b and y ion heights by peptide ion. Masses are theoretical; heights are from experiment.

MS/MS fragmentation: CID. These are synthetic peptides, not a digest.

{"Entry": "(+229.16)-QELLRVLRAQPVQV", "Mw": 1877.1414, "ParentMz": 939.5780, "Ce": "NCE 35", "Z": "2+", "Mz": [358.229, 442.266, 487.271, 505.311, 541.350, 570.325, 600.355, 619.401, 641.362, 654.919, 696.446, 713.440, 718.949, 760.967, 767.475, 797.463, 817.009, 869.541, 881.038, 910.547, 968.609, 1009.615, 1081.693, 1165.716, 1237.794, 1278.800, 1308.831, 1391.885, 1436.890, 1633.011], "abundance": [800, 900, 1700, 100, 200, 200, 1200, 700, 200, 1200, 3999, 900, 2900, 300, 700, 700, 2700, 1801, 10000, 1500, 300, 1500, 800, 300, 500, 200, 300, 1200, 100, 100], "annotation": ["b1", "y4", "b2", "y9(2+)", "b7(2+)", "y5", "b3", "b8(2+)", "y6", "b9(2+)", "y12(2+)", "b4", "b10(2+)", "y13(2+)", "b11(2+)", "y7", "b12(2+)", "b5", "b13(2+)", "y8", "b6", "y9", "b7", "y10", "b8", "y11", "b9", "y12", "b10", "b12"]}

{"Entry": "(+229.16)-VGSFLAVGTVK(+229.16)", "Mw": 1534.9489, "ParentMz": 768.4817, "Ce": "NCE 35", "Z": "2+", "Mz": [329.239, 366.744, 376.276, 386.260, 458.805, 473.292, 475.344, 532.339, 575.855, 576.392, 620.361, 633.413, 732.482, 733.445, 803.519, 804.482, 903.550, 916.603, 960.572, 1061.619, 1063.671, 1150.703, 1160.688, 1207.725], "abundance": [1700, 200, 4900, 1100, 100, 1899, 1899, 100, 200, 1700, 3401, 10000, 6201, 7002, 6001, 8398, 7002, 3301, 1700, 1801, 1801, 1000, 1500, 4199], "annotation": ["b1", "y5(2+)", "y1", "b2", "y7(2+)", "b3", "y2", "y8(2+)", "y9(2+)", "y3", "b4", "y4", "y5", "b5", "y6", "b6", "b7", "y7", "b8", "b9", "y8", "y9", "b10", "y10"]}

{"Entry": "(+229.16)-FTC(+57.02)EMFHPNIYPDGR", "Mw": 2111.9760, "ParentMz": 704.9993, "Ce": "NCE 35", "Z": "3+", "Mz": [232.140, 377.239, 444.220, 466.235, 534.765, 591.767, 607.283, 608.299, 640.294, 673.819, 697.315, 720.367, 753.857, 767.360, 818.356, 834.410, 835.389, 883.915, 898.400, 931.463, 941.429, 969.939, 1045.468, 1068.522, 1182.527], "abundance": [2100, 100, 500, 600, 200, 2300, 700, 300, 200, 800, 300, 400, 1500, 900, 200, 500, 1200, 100, 1100, 4900, 10000, 200, 2600, 200, 1200], "annotation": ["y2", "b1", "y4", "y8(2+)", "y9(2+)", "b7(2+)", "y5", "y10(2+)", "b8(2+)", "y11(2+)", "b9(2+)", "y6", "b10(2+)", "b4", "y13(2+)", "y7", "b11(2+)", "b12(2+)", "b5", "y8", "b13(2+)", "b14(2+)", "b6", "y9", "b7"]}